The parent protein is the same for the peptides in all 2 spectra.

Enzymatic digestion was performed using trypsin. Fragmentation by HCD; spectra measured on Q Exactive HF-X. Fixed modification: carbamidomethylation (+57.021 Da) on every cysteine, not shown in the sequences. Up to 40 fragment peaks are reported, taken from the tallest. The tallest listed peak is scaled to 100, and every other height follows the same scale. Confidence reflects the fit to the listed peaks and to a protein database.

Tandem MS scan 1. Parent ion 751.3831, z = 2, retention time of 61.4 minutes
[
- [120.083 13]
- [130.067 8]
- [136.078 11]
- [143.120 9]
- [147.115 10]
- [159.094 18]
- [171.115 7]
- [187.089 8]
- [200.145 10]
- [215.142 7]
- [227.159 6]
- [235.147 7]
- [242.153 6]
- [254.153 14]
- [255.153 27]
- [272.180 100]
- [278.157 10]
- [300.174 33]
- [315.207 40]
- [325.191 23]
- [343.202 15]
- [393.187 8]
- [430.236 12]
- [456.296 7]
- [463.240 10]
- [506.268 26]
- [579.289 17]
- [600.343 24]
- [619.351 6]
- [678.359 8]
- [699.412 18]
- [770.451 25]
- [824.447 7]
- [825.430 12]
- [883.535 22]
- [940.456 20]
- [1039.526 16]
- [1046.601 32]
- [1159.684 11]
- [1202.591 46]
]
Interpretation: WIYVDFVSVDMK
Chance of being right: 99%
Explained peaks: 120.083 is immonium F, 136.078 is immonium Y, 147.115 is y1, 159.094 is immonium W, 272.180 is a2, 278.157 is y2, 300.174 is b2, 393.187 is y3, 463.240 is b3, 579.289 is y5, 678.359 is y6, 825.430 is y7, 940.456 is y8, 1039.526 is y9, 1202.591 is y10
Apparently also in the isolation window: GLTALYLAVGLDPAK, 2+, precursor 751.44. Ions: 171.115 is b2, 315.207 is y3, 343.202 is b4, 430.236 is y4, 600.343 is y6, 619.351 is b6, 699.412 is y7, 770.451 is y8, 883.535 is y9, 1046.601 is y10, 1159.684 is y11

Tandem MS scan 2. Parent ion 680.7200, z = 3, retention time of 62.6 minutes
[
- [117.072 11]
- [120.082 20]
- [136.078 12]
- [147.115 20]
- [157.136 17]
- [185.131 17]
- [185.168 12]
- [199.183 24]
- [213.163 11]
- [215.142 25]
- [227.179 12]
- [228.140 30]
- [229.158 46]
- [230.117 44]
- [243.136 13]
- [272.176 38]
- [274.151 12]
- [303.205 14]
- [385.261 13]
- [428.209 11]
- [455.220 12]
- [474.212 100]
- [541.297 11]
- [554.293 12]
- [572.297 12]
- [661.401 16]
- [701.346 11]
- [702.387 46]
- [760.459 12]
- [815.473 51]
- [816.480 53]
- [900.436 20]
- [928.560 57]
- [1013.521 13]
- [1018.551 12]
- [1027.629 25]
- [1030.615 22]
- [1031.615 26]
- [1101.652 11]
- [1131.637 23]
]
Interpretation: ELTEVEAQIVLINDAVGVK
Chance of being right: 99%
Explained peaks: 147.115 is y1, 185.168 is int. IV-CO, 199.183 is int. LI-CO, 213.163 is int. IV, 215.142 is a2, 227.179 is int. LI, 229.158 is y2-NH3, 243.136 is b2, 303.205 is y3, 455.220 is b4-H2O, 554.293 is b5-H2O, 572.297 is b5, 661.401 is y13-H2O++, 701.346 is b6, 702.387 is y7, 815.473 is y8, 816.480 is y8 iso1, 900.436 is b8, 928.560 is y9, 1013.521 is b9, 1027.629 is y10

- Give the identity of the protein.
  Large ribosomal subunit protein bL25 (rplY, A0AAW9JXA6, Carnobacterium maltaromaticum).

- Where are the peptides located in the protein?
  WIYVDFVSVDMK (86-97), ELTEVEAQIVLINDAVGVK (98-116).

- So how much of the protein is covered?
  Coverage: 31 of 196 residues, 16%.